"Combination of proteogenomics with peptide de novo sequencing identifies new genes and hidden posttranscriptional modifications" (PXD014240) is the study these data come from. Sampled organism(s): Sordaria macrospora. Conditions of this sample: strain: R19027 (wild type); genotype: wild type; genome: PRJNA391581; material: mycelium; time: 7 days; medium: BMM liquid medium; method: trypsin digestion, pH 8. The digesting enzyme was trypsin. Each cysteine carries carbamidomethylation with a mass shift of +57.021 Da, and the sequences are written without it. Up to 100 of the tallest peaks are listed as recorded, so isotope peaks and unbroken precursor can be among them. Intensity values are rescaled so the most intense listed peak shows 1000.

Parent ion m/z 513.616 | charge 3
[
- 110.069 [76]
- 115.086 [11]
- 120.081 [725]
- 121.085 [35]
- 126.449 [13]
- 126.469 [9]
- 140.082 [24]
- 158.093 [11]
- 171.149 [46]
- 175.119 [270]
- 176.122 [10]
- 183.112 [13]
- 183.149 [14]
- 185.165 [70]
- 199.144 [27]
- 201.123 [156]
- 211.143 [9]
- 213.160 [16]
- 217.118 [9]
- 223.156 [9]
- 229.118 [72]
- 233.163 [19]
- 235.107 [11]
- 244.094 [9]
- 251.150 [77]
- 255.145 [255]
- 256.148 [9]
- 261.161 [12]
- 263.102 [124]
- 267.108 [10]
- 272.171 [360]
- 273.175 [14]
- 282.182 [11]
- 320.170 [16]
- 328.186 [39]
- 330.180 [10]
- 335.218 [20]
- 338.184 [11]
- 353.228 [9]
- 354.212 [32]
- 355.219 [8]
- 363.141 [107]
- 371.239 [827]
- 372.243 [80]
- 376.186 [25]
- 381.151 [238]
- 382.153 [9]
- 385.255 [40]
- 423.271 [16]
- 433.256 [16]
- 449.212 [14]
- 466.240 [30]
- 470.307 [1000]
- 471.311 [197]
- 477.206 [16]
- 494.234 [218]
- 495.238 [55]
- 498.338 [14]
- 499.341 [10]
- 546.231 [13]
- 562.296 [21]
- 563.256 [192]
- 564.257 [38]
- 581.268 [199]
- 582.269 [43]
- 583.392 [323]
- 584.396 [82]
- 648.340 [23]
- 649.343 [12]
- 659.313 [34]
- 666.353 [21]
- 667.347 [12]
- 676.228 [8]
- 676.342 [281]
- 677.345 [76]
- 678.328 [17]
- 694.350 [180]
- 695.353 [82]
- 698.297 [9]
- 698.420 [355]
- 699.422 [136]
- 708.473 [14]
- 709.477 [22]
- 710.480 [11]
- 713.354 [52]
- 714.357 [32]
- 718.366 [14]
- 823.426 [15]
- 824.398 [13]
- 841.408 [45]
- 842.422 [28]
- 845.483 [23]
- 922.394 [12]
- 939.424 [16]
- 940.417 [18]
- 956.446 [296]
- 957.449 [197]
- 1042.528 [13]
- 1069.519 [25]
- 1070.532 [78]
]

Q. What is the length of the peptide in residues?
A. Its length is 13 residues.

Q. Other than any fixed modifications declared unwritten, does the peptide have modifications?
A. None to report.

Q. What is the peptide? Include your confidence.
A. NEHLSLFDLVVPR
Reliability: 99%

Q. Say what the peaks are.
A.
470.307: y4
371.239: y3
120.081: F immonium
272.171: y2
698.420: y6
583.392: y5
956.446: b8
676.342: b6-H2O
175.119: y1
255.145: y2-NH3
381.151: b3
494.234: b4
581.268: b5
471.311: y4 isotope
957.449: b8 isotope
563.256: b5-H2O
694.350: b6
201.123: int LS
699.422: y6 isotope
263.102: int FD
363.141: b3-H2O
695.353: b6 isotope
584.396: y5 isotope
372.243: y3 isotope
251.150: int HL
110.069: H immonium
677.345: b6-H2O isotope
229.118: int DL
185.165: int LV-CO
495.238: b4 isotope
171.149: int VV-CO
841.408: b7
582.269: b5 isotope
328.186: int DLV
564.257: b5-H2O isotope
121.085: F immonium isotope
354.212: y3-NH3
466.240: a4
199.144: int VV
376.186: int LFD
1069.519: b9
845.483: y7
666.353: a6
233.163: int LF-CO
213.160: int LV
939.424: b8-NH3
477.206: b4-NH3
320.170: int HLS-H2O
273.175: y2 isotope
824.398: b7-NH3
183.112: int LS-H2O
261.161: int LF
235.107: int FD-CO
338.184: int HLS
158.093: y1-NH3
176.122: y1 isotope
267.108: int EH
382.153: b3 isotope
244.094: b2
223.156: int HL-CO
353.228: y3-H2O
256.148: y2-NH3 isotope
355.219: y3-NH3 isotope

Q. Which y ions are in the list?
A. y1, y2, y3, y4, y5, y6 and y7.

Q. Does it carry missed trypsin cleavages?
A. There are none.

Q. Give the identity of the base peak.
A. The identity of the m/z 470.307 peak is y4: the last 4 residues (VVPR), charge 1+.